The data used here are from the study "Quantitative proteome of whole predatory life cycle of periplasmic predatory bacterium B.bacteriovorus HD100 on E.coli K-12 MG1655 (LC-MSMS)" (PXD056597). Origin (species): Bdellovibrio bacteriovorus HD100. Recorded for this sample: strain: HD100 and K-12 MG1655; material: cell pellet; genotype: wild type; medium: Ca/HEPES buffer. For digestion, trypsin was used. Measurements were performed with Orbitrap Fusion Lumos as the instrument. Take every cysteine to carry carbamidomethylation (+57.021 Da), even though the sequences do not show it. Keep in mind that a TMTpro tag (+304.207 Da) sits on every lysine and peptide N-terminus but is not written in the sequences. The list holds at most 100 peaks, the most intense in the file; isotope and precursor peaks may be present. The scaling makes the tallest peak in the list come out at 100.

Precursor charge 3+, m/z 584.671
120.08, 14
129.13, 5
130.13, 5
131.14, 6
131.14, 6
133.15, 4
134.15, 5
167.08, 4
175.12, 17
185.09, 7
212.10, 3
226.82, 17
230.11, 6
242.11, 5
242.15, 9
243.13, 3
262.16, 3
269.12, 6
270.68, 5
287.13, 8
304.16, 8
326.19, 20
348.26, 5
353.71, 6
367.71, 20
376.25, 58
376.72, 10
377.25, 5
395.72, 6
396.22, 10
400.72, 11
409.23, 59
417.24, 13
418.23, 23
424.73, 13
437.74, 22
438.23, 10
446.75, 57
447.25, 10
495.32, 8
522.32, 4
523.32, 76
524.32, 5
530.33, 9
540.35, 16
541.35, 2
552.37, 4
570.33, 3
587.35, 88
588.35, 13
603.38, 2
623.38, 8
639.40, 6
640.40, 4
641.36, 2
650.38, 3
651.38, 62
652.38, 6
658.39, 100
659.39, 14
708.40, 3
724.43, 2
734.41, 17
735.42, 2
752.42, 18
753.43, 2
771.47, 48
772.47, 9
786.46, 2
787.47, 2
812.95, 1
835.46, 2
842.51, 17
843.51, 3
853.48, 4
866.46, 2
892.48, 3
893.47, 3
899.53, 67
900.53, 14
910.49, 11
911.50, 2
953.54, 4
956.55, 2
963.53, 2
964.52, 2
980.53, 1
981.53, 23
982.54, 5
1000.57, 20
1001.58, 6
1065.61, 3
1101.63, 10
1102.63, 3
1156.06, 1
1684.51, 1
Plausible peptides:
* AFQTTGALAGLIER: 99%
Mods: only the fixed ones
Formula: C72[13C]7H131N19[15N]2O23
Intensity explained: 69%
Protein's organism: Bdellovibrio bacteriovorus
Order taken from the database: none
Fragment ions:
120.08: F immonium
129.13: reporter
130.13: reporter
131.14: reporter
131.14: reporter
133.15: reporter
134.15: reporter
175.12: y1
212.10: internal QT-H2O
230.11: internal QT
242.15: internal GAL
243.13: internal IE
287.13: y2-NH3
304.16: y2
348.26: a1
376.25: b1
377.25: b1 13C
417.24: y3
495.32: a2
523.32: b2
524.32: b2 13C
530.33: y4
570.33: y5-NH3
587.35: y5
588.35: y5 13C
623.38: a3
641.36: y6-NH3
651.38: b3
652.38: b3 13C
658.39: y6
659.39: y6 13C
724.43: a4
734.41: b4-H2O
735.42: b4-H2O 13C
752.42: b4
753.43: b4 13C
771.47: y7
772.47: y7 13C
835.46: b5-H2O
842.51: y8
843.51: y8 13C
853.48: b5
892.48: b6-H2O
893.47: b6-NH3
899.53: y9
900.53: y9 13C
910.49: b6
911.50: b6 13C
953.54: a7
981.53: b7
982.54: b7 13C
1000.57: y10
1001.58: y10 13C
1101.63: y11
1102.63: y11 13C